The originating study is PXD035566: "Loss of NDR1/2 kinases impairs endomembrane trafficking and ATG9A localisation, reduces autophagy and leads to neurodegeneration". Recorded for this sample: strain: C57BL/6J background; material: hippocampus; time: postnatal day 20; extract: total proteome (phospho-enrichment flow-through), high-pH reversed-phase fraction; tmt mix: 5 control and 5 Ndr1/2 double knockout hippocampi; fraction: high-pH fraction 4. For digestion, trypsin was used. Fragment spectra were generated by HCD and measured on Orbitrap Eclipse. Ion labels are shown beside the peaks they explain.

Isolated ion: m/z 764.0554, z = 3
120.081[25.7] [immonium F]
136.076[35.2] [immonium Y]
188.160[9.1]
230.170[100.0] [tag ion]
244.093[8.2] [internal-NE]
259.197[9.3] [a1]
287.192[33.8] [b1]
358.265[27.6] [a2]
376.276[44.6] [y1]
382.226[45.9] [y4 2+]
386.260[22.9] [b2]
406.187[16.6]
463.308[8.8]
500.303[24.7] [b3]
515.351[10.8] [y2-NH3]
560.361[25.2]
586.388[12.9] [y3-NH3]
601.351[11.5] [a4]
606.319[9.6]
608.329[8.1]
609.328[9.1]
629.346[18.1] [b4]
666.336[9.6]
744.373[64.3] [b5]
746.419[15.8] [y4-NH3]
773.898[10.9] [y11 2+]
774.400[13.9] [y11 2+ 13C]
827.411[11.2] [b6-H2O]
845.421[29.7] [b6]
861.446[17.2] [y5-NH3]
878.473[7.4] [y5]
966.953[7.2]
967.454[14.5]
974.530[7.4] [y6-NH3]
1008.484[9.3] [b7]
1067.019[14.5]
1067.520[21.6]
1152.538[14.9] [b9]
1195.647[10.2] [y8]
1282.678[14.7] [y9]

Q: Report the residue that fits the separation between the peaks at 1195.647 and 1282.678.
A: Difference 87.031, in line with serine (S) (residue mass 87.032).

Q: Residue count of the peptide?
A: A total of 16 residues.

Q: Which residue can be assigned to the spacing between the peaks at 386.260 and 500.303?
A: Here the gap is 114.043, a match for asparagine (N) with its residue mass of 114.043.

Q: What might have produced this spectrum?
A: {"[TMT6plex]-GVNEDTYSGFLDC[Carbamidomethyl]ARK[TMT6plex]": "99%"}

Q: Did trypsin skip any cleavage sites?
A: 1, namely after R15.

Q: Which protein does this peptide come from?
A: Mitochondrial glutamate carrier 1 (Slc25a22, Q9D6M3), residues 259 to 274.

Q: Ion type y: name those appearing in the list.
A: y1, y4, y5, y8, y9 and y11.

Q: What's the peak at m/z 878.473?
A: m/z 878.473 corresponds to y5, i.e. the last 5 residues (DCARK), charge 1+.